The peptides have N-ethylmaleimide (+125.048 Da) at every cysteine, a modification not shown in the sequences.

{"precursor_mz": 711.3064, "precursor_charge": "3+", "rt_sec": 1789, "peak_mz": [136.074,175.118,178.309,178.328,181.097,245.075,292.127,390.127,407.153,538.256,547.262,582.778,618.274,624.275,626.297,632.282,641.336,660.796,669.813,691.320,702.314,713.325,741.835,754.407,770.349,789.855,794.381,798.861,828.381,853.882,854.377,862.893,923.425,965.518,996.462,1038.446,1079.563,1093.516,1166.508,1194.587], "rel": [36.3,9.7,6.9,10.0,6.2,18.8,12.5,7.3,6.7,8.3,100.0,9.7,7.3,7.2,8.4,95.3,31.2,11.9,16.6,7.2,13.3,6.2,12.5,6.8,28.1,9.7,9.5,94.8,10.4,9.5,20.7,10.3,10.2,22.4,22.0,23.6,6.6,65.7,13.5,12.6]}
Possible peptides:
1) EDYQGGGSSSAPPAHTWGGDR | 99%
Modifications: none
Chemical formula: C89H126N28O34
Calculated mass: 2130.8991 Da
Error: -0.8 ppm
From protein: Required for respiratory growth protein 9, mitochondrial (FGENESH: predicted gene_18.74, A0A0K3CS48)
Neutral mass: 2130.897 Da
What each peak is: 547.262 (y10 2+) | 798.861 (y17 2+) | 1093.516 (y10) | 136.074 (immonium Y) | 770.349 (y16 2+) | 996.462 (y9) | 854.377 (y18-NH3 2+) | 245.075 (b2) | 669.813 (y13 2+) | 741.835 (y15 2+) | 292.127 (internal YQ) | 660.796 (y13-H2O 2+) | 828.381 (y7) | 862.893 (y18 2+) | 582.778 (y11 2+) | 789.855 (y17-H2O 2+) | 175.118 (y1) | 853.882 (y18-H2O 2+) | 626.297 (y12 2+) | 538.256 (y10-H2O 2+) | 390.127 (b3-H2O) | 691.320 (y6) | 407.153 (internal DYQ) | 713.325 (y14 2+)

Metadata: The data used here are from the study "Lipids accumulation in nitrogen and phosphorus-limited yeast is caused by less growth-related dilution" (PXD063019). The study's record names Yarrowia lipolytica and Rhodotorula toruloides. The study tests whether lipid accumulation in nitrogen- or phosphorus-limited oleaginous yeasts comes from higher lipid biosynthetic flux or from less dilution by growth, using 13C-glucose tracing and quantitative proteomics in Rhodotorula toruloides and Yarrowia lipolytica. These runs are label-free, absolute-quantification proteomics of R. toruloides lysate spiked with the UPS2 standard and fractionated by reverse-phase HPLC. Sample conditions: strain: IFO0880; material: cells; method: label-free data-dependent acquisition, Orbitrap Fusion Lumos. Proteins were digested with trypsin. Peptides were fragmented with HCD.